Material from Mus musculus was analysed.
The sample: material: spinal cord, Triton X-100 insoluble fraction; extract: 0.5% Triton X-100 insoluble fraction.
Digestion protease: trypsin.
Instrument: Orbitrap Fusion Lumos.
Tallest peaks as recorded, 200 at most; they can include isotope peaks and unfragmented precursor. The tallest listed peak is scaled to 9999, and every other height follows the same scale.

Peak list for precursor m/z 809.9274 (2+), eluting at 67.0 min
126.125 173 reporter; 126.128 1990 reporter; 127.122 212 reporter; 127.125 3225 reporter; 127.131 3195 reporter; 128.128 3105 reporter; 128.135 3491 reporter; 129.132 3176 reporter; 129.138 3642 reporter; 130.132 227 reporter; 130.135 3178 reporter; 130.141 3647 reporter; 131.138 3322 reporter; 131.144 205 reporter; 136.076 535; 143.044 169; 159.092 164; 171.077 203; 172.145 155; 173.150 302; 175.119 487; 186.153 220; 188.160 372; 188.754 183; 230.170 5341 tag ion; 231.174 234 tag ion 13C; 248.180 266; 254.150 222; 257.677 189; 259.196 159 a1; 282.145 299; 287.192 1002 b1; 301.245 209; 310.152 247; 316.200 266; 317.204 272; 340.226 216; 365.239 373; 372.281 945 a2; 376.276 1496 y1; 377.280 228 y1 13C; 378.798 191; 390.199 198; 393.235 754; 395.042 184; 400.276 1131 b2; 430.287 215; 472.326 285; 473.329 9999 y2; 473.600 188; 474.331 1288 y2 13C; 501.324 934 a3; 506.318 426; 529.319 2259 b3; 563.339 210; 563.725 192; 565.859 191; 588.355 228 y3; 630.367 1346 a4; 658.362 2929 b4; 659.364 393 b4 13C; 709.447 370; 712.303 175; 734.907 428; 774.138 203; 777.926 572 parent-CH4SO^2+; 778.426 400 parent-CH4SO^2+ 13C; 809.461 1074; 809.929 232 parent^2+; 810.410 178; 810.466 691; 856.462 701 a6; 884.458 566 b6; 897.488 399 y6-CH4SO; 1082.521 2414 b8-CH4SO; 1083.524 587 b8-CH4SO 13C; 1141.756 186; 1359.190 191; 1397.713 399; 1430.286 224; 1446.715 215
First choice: (+229.16)-GLEEPEM(+15.99)DPK(+229.16) - 99%
Modified residues: a TMT 6/10/11-plex tag on the N-terminus, oxidation on M7 and a TMT 6/10/11-plex tag on K10 | Chemical formula: C64[13C]8H117N13[15N]2O24S | Taxon: Mus musculus | Observed mass: 1617.840 Da